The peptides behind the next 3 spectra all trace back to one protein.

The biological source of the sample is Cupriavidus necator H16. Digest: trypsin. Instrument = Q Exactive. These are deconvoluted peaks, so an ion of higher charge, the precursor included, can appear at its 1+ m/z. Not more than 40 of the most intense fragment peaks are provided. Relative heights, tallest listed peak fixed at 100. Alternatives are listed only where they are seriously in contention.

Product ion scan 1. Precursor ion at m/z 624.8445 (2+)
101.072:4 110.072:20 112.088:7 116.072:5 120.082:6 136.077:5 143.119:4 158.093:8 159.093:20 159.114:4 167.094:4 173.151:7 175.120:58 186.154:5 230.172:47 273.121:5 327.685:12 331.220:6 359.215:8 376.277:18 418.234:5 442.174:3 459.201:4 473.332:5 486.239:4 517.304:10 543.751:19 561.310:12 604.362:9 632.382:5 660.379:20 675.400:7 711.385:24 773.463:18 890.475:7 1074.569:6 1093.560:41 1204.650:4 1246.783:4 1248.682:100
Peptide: (tmt)-ETTVLWDR, 99%
Peak labels: immonium R-NH3 112.088, y1-NH3 158.093, immonium W 159.093, y1 175.120, cleaved tag 230.172, y2-NH3 273.121, a1 331.220, b1 359.215, y3-NH3 459.201, b3 561.310, a4 632.382, b4 660.379, b5 773.463, y7 890.475, b7 1074.569, parent 1248.682

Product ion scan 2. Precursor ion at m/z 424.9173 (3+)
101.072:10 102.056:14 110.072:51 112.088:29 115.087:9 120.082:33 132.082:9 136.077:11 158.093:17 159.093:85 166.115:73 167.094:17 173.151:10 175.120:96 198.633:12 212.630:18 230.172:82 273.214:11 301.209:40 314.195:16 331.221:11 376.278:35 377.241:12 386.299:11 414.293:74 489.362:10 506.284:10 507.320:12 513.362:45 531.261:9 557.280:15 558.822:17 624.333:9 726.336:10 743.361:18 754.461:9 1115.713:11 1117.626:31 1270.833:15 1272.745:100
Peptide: (tmt)-ALVWQDRR, 99%
Peak labels: immonium Q 101.072, immonium R-NH3 112.088, y1-NH3 158.093, immonium W 159.093, y2^2 166.115, y1 175.120, cleaved tag 230.172, a1 273.214, b1 301.209, y2-NH3 314.195, y2 331.221, a2 386.299, b2 414.293, b3 513.362, y4-NH3 557.280, y5-NH3 743.361, parent 1272.745

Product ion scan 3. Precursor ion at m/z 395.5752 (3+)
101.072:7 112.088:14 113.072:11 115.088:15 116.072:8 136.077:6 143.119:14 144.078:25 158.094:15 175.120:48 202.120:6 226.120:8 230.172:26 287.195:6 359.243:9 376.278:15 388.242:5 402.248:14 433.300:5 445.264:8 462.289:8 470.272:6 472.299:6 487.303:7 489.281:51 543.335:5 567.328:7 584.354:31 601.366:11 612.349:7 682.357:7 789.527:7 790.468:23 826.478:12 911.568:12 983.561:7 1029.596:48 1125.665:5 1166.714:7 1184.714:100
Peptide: (tmt)-GTGRPQIAR, 99%
Peak labels: immonium Q 101.072, immonium R-NH3 112.088, y1-NH3 158.094, y1 175.120, cleaved tag 230.172, b1 287.195, y3 359.243, b2 388.242, b3 445.264, y4-NH3 470.272, y4 487.303, y5-NH3 567.328, y5 584.354, b4 601.366, b6 826.478, parent 1184.714

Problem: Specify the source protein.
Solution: Glycerol kinase (glpK, Q0K8S6).

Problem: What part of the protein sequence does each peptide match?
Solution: ETTVLWDR (101-108), ALVWQDRR (117-124), GTGRPQIAR (386-394).

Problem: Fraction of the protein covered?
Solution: 25/523 residues (5%).